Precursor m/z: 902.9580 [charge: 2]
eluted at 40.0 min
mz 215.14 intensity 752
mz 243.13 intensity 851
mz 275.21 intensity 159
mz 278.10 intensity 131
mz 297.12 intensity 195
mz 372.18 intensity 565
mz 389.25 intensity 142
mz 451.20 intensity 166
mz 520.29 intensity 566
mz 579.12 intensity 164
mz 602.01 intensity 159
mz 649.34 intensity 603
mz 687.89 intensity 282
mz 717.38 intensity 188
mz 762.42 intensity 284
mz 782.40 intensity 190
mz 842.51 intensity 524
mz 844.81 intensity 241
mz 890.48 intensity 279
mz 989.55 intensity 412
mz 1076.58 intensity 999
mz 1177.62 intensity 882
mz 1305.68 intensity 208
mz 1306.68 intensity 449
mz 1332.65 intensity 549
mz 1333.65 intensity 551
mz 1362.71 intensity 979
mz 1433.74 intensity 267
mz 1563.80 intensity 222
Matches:
  LEEAGGATSVQIEMNKK - 99%
Modifications: none
Calculated monoisotopic mass: 1803.9037 Da
Error: -1.2 ppm
Cleavages seen: 13 of 16
Neutral mass: 1803.901 Da
Order not fixed by the main ion series: L1-E2, G6-A7
What each peak is: 215.14 [a(2)], 243.13 [b(2)], 275.21 [y(2)], 372.18 [b(3)], 389.25 [y(3)], 520.29 [y(4)], 649.34 [y(5)], 717.38 [y(14) 2+], 762.42 [y(6)], 890.48 [y(7)], 989.55 [y(8)], 1076.58 [y(9)], 1177.62 [y(10)], 1305.68 [y(12)], 1362.71 [y(13)], 1433.74 [y(14)]

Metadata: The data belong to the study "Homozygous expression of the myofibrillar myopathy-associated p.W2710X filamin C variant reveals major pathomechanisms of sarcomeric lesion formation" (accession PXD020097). The sample material stems from Mus musculus. The study examines homozygous knock-in mice carrying the myofibrillar myopathy-associated filamin C p.W2711X truncation to uncover mechanisms of sarcomeric lesion formation. Type I and type II fibers were laser-microdissected from soleus muscle of homozygous and wild-type mice and compared by label-free spectral-counting proteomics. Sample details: material: soleus muscle fiber sarcoplasm, laser-microdissected; extract: tryptic digest. Proteins were digested with trypsin. The instrument was Q Exactive.